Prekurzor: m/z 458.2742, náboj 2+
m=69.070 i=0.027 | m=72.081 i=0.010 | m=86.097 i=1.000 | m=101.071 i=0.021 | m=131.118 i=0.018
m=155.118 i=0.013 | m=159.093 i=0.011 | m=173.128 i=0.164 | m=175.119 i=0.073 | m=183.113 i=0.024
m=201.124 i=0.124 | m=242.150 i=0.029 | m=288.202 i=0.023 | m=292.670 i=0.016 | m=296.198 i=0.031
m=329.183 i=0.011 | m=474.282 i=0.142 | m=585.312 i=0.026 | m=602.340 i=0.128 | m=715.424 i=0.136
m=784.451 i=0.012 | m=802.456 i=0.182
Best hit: ISLQWLR
Estimated confidence: very high
Elemental formula: C43H70N12O10; Calculated monoisotopic mass: 914.5338 Da; Mass error: +0.1 ppm; Cleavages seen: 6 of 6; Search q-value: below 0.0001; Order not shown by the fragments: none
Fragment ions: y1 +R = 175.119, y2 +L = 288.202, y3 +W = 474.282, y4 +Q = 602.340, y5 +L = 715.424, y6 +S = 802.456, b2 +IS = 201.124, y4-NH3 = 585.312, y6-H2O = 784.451, b2-H2O = 183.113, b3-H2O = 296.198, a2 = 173.128, int(LQ) = 242.150, int(SLQ) = 329.183, imm(L/I) = 86.097, imm(Q) = 101.071, imm(W) = 159.093

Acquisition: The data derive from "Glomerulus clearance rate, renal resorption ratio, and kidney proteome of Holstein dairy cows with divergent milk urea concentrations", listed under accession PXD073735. The sample originates from Bos taurus. Conditions of this sample: strain: German Holstein; material: kidney cortex and medulla; medium: total mixed ration, 15% crude protein. Proteolytic enzyme: trypsin. Instrument of acquisition: Q Exactive HF.